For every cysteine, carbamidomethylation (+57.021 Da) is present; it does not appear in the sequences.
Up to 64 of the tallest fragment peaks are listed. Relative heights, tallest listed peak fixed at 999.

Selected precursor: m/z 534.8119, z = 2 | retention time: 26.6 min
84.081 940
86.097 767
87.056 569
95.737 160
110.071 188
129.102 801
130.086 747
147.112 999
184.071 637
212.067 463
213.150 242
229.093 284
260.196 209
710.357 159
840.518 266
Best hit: NNPDRIVLK (0.50) / NNPDRLVLK (0.50)
Assigned peaks (top candidate): 147.112 is y1 | 84.081 is Imm-K-NH3 | 129.102 is y1-H2O | 86.097 is Imm-L/I | 130.086 is y1-NH3 | 87.056 is a1 | 212.067 is b2-NH3 | 229.093 is b2 | 260.196 is y2 | 710.357 is b6

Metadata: Sample from Microbacterium sp. LEw-1055. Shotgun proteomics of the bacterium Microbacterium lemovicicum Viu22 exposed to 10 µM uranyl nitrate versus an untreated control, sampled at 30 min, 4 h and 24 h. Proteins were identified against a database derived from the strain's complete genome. Sample conditions: strain: Viu22. Proteins were digested with trypsin. The mass spectrometer used for acquisition was Q Exactive HF.